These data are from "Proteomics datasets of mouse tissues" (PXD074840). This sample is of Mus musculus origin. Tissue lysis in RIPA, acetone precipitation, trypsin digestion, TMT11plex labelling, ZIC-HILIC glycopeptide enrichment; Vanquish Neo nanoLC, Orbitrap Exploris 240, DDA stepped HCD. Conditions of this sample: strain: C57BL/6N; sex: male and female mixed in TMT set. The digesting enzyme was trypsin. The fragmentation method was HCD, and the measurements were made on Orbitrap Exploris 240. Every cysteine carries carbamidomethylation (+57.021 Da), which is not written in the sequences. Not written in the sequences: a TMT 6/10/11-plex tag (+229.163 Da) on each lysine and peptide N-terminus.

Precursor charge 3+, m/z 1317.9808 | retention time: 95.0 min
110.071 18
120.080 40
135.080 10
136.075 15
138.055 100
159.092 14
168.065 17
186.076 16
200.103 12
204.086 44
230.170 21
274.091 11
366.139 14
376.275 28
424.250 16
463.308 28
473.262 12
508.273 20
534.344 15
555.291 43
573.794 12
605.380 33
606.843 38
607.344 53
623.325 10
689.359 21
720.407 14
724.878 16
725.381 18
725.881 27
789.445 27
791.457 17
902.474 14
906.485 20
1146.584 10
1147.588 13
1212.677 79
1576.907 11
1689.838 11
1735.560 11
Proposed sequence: FALNNPEMVEGLVLMNVNPCAEGWMDWAASK (confidence 0.90)
PTMs: only the fixed ones
Chemical formula: C170[13C]8H273N41[15N]2O50S4
Theoretical neutral mass: 3950.9233 Da
Bond coverage: 8 of 30
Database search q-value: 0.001
Source protein: Protein NDRG1 (Ndrg1, Q62433)
Residues: 149-179
Protein's organism: Mus musculus
Assignments: 376.275 [y1]; 463.308 [y2]; 534.344 [y3]; 605.380 [y4]; 791.457 [y5]; 906.485 [y6]; 789.445 [b5]; 1146.584 [b8]; 120.080 [Imm-F]; 159.092 [Imm-W]; 230.170 [cleaved tag]; 1147.588 [b8 iso1]